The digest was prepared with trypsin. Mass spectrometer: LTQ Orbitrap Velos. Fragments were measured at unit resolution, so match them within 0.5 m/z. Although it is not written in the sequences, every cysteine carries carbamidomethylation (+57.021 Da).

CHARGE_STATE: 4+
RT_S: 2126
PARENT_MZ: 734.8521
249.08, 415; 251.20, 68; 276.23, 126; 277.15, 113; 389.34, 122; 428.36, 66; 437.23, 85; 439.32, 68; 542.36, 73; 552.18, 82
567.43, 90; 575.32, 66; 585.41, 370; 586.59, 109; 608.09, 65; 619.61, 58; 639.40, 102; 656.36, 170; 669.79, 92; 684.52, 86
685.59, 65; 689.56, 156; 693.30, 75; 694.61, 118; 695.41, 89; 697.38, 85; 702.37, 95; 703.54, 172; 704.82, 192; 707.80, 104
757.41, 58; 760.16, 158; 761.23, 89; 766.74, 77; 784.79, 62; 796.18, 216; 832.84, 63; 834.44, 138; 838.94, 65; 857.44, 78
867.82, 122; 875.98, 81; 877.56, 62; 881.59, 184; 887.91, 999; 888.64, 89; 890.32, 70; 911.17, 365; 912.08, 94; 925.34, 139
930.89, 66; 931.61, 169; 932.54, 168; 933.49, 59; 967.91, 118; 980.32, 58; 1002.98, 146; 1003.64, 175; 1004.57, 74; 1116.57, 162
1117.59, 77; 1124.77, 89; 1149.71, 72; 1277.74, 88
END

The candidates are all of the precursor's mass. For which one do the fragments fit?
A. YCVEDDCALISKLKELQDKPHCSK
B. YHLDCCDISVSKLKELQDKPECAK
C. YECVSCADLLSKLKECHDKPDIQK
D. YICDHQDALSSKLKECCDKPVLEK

Answer: D, YICDHQDALSSKLKECCDKPVLEK. Matched fragment ions of the b and y series: 9 for A, 6 for B, 11 for C and 28 for D.

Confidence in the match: 0.99
Ion assignments: 249.08 a(2), 276.23 y(2), 389.34 y(3), 437.23 b(3), 552.18 b(4), 567.43 y(5)-H2O, 585.41 y(5), 586.59 y(5) isotope, 703.54 y(11)++, 707.80 y(18)+++, 757.41 b(13)-H2O++, 760.16 y(12)++, 766.74 b(13)++, 796.18 y(20)+++, 834.44 y(21)+++, 867.82 y(14)++, 887.91 b(22)+++ or y(22)+++, 911.17 y(15)++, 967.91 y(16)++, 1002.98 y(17)++, 1116.57 b(9), 1117.59 b(9) isotope, 1124.77 y(19)++, 1277.74 y(10)